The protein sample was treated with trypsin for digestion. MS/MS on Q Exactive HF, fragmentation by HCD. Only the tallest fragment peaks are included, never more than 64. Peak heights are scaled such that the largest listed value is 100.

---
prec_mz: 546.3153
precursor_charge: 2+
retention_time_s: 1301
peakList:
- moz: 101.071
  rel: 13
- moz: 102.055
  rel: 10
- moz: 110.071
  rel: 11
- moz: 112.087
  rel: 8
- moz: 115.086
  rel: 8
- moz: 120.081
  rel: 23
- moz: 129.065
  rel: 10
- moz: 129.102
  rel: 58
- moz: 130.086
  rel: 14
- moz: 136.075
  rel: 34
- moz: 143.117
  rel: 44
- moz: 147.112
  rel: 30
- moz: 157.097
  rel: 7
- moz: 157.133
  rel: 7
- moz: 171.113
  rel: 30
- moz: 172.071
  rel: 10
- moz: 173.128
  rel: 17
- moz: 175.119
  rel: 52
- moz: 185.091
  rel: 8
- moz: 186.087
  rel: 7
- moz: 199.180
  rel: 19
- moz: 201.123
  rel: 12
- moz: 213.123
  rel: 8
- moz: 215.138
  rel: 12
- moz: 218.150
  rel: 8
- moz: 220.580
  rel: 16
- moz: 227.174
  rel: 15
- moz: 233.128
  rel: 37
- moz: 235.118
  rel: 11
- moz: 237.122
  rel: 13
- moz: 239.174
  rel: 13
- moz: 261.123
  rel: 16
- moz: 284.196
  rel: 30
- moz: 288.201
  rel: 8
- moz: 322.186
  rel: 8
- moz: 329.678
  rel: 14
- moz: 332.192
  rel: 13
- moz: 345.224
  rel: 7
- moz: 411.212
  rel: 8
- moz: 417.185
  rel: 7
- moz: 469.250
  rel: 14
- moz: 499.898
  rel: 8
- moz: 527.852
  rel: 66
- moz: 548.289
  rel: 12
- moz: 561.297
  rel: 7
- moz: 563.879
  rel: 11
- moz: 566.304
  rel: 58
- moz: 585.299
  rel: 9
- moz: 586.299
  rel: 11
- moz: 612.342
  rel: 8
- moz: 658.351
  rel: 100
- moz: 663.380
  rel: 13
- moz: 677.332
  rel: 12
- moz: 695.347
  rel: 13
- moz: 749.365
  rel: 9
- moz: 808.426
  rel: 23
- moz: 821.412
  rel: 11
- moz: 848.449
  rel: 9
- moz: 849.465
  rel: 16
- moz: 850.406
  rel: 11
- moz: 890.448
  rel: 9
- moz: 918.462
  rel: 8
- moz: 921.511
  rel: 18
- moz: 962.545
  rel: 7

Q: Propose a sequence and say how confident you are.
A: GLLLEPHANK (high, 99%)

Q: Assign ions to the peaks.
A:
m/z 566.304: y5
m/z 129.102: y1-18
m/z 143.117: a2
m/z 171.113: b2
m/z 147.112: y1
m/z 284.196: b3
m/z 808.426: y7
m/z 921.511: y8
m/z 469.250: y4
m/z 130.086: y1-17
m/z 695.347: y6
m/z 332.192: y3
m/z 677.332: y6-18
m/z 110.071: immonium H
m/z 102.055: immonium E
Probably mixed in: SSPYPTDVAR (2+, m/z 546.77): y1 175.119, y3 345.224, y5 561.297, y6 658.351, y7 821.412, y8 918.462